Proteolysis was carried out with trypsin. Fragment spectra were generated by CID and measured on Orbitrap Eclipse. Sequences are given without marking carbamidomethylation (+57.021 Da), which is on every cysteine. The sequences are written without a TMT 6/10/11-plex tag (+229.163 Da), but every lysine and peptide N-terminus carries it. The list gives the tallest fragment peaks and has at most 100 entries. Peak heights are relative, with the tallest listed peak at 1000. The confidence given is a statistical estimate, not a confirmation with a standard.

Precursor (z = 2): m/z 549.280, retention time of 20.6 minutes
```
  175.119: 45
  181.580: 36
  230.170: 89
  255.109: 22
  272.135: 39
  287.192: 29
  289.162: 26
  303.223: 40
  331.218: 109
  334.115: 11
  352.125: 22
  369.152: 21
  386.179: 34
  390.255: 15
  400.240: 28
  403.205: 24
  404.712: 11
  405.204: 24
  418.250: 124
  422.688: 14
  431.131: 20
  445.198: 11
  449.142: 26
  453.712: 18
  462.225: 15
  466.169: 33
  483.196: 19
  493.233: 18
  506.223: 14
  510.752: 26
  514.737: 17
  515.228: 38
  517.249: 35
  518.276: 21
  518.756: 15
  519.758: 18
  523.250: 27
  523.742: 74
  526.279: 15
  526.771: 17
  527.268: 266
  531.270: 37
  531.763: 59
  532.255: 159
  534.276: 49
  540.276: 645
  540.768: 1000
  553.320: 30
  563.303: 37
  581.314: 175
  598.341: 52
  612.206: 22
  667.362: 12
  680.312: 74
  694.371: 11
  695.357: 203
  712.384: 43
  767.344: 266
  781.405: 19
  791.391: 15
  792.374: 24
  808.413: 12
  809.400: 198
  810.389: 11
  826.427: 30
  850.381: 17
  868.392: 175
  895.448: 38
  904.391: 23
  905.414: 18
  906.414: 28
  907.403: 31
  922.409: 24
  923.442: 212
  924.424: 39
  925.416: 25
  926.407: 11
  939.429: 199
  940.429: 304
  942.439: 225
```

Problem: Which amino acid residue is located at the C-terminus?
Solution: R (arginine).

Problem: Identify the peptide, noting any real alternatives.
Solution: TSYNNNR
Match probability: 0.99

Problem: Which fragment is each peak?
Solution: 175.12 = y1+; 230.17 = tag ion; 272.14 = y2-NH3+; 289.16 = y2+; 303.22 = a1+; 331.22 = b1+; 386.18 = y3-NH3+; 390.26 = a2+; 400.24 = b2-H2O+; 403.21 = y3+; 418.25 = b2+; 517.25 = y4+; 540.28 = precursor-H2O++; 540.77 = precursor-NH3++; 553.32 = a3+; 563.30 = b3-H2O+; 581.31 = b3+; 667.36 = a4+; 680.31 = y5+; 695.36 = b4+; 767.34 = y6+; 781.41 = a5+; 791.39 = b5-H2O+; 792.37 = b5-NH3+; 809.40 = b5+; 895.45 = a6+; 906.41 = b6-NH3+; 923.44 = b6+

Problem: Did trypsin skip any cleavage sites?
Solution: Count: 0.

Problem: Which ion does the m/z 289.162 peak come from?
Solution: It is y2+ at m/z 289.162: the last 2 residues (NR), charge 1+.

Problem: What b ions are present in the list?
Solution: b1, b2, b3, b4, b5 and b6.

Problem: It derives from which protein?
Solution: FACT complex subunit SSRP1 (PF3D7_1441400, Q8IL56), residues 63 to 69.